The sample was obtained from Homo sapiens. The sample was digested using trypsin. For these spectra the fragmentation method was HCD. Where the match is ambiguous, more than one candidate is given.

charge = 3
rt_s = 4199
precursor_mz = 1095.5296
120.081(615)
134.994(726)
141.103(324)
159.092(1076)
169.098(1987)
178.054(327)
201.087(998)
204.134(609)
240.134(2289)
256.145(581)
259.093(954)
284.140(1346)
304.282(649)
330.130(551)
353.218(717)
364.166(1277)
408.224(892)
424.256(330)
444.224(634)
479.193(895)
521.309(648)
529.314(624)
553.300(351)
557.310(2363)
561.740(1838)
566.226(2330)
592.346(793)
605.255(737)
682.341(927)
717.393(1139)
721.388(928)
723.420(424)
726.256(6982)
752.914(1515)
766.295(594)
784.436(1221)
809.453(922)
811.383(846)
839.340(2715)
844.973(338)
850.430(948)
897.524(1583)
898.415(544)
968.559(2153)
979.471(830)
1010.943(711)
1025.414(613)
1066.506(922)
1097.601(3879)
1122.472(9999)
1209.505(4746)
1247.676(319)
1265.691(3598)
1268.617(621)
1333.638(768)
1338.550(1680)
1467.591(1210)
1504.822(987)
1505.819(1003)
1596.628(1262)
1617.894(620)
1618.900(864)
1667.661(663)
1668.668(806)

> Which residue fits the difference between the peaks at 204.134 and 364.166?
Difference 160.032, in line with cysteine (C) with carbamidomethylation (residue mass 160.031).

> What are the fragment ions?
204.134	y2
364.166	y3
479.193	y4
566.226	y5
726.256	y6
839.340	y7
1025.414	y8
1122.472	y9
561.740	y9(2+)
1209.505	y10
605.255	y10(2+)
1338.550	y11
1467.591	y12
1596.628	y13
1667.661	y14
444.224	b5
557.310	b6
784.436	b9
897.524	b10
968.559	b11
1097.601	b12
1265.691	b14
1504.822	b17
1617.894	b18
1247.676	b14-H2O
529.314	a6
141.103	internal PA-CO
169.098	internal PA
201.087	internal AE
240.134	internal APA
256.145	internal PW-CO
259.093	internal EE
284.140	internal PW
330.130	internal AEE
353.218	internal PAAL
408.224	internal PAPAA
424.256	internal PAALA
521.309	internal PAPAAL
553.300	internal PAALAE
120.081	F immonium
159.092	W immonium
1505.819	b17 isotope
1618.900	b18 isotope
1668.668	y14 isotope

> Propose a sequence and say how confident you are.
AFGPAIGGLLAEPAPAALAEEESPWIC(cam)SDC(cam)GK, 99%

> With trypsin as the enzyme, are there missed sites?
No.

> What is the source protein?
Zinc finger protein 316 (ZNF316, A6NFI3), residues 667 to 698.

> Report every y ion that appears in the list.
y2, y3, y4, y5, y6, y7, y8, y9, y10, y11, y12, y13 and y14.